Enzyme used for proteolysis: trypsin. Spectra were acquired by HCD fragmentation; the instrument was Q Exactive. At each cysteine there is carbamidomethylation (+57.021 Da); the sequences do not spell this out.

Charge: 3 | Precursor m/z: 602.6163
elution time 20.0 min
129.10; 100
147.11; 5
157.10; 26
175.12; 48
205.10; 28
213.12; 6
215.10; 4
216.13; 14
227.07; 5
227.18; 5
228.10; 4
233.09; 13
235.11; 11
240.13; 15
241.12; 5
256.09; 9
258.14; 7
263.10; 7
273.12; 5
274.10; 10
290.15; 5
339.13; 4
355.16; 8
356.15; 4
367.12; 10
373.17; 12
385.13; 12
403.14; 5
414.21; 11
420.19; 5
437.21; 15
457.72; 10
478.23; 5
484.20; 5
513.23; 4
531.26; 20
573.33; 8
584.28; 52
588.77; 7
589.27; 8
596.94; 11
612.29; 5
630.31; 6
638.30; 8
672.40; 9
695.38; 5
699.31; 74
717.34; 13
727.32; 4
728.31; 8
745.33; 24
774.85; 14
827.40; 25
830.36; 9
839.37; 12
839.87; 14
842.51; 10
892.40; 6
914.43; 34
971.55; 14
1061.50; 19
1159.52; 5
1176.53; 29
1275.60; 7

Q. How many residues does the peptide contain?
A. 15 residues in total.

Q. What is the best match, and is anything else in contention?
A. {"KEDGTVDFSKDFFDR": "very strong, 99%"}

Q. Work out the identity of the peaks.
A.
175.12 y(1)
215.10 VD internal
216.13 SK internal
235.11 FS internal
240.13 b(2)-H2O
241.12 b(2)-NH3
256.09 DGT-H2O internal
258.14 b(2)
263.10 DF internal
273.12 y(2)-NH3
274.10 DGT internal
290.15 y(2)
355.16 b(3)-H2O
356.15 b(3)-NH3
373.17 b(3)
403.14 EDGT internal
414.21 y(6)(2+)
420.19 y(3)-NH3
437.21 y(3)
457.72 y(7)(2+)
478.23 DFSK internal
513.23 b(5)-H2O
531.26 y(8)(2+)
584.28 y(4)
588.77 y(9)(2+)
589.27 y(9)(2+) iso1
596.94 parent-NH3(3+)
612.29 b(6)-H2O
630.31 b(6)
638.30 y(10)(2+)
699.31 y(5)
717.34 y(12)(2+)
727.32 b(7)-H2O
728.31 b(7)-NH3
745.33 b(7)
774.85 y(13)(2+)
827.40 y(6)
830.36 y(14)-H2O(2+)
839.37 y(14)(2+)
839.87 y(14)(2+) iso1
892.40 b(8)
914.43 y(7)
1061.50 y(8)
1176.53 y(9)
1275.60 y(10)